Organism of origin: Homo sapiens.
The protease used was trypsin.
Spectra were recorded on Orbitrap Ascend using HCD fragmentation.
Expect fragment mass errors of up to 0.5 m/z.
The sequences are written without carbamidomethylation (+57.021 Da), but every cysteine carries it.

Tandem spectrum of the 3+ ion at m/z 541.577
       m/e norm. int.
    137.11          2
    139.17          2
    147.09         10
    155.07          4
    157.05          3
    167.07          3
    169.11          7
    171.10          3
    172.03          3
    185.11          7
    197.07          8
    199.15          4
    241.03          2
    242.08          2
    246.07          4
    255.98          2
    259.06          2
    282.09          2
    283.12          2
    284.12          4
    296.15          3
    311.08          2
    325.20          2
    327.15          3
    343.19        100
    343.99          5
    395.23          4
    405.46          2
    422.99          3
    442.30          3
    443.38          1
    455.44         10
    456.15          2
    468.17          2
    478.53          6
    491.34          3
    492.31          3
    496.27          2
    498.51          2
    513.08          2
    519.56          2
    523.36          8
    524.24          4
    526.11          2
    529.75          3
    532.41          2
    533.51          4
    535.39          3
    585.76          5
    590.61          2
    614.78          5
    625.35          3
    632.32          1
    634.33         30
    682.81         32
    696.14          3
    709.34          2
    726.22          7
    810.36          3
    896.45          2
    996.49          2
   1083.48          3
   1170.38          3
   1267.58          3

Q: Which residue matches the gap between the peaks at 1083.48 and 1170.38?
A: A difference of 86.90 is observed; it matches serine (S), residue mass 87.03.

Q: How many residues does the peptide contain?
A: Residue count: 15.

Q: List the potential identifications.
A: GNSPPSSGEACR[Label:13C(6)15N(4)]EEK[Label:13C(6)15N(2)]
Probability: 99%

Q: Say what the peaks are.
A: 682.81 y12²⁺, 634.33 y11²⁺, 455.44 y12³⁺, 585.76 y10²⁺, 284.12 y2, 395.23 y3-H2O, 172.03 b2, 1083.48 y9, 810.36 y6, 1267.58 y11, 1170.38 y10, 259.06 b3, 137.11 y1-H2O, 996.49 y8

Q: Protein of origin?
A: N-alpha-acetyltransferase 10 (NAA10, P41227), residues 184 to 198.

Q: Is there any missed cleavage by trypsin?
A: None were missed.

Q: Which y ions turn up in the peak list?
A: y2, y6, y8, y9, y10, y11 and y12.